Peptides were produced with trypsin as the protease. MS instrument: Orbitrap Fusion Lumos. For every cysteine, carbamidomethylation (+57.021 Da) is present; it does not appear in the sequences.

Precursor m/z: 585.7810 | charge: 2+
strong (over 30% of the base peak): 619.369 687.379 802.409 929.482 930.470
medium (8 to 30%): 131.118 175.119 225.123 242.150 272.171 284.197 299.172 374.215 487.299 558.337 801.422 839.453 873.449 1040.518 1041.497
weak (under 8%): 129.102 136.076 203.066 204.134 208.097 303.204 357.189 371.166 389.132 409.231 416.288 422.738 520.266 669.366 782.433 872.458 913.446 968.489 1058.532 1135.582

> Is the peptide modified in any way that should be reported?
The answer is no.

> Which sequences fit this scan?
DSEGYPIHPR (firm, 99%)

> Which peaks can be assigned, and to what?
175.119 y1; 272.171 y2; 409.231 y3; 619.369 y5; 782.433 y6; 839.453 y7; 968.489 y8; 203.066 b2; 389.132 b4; 136.076 Y immonium
Further peaks fit a co-eluting peptide: IQGANEAIAQR/2 at m/z 585.81, with 242.150 b2; 299.172 b3; 374.215 y3; 487.299 y4; 558.337 y5; 687.379 y6; 801.422 y7; 872.458 y8; 929.482 y9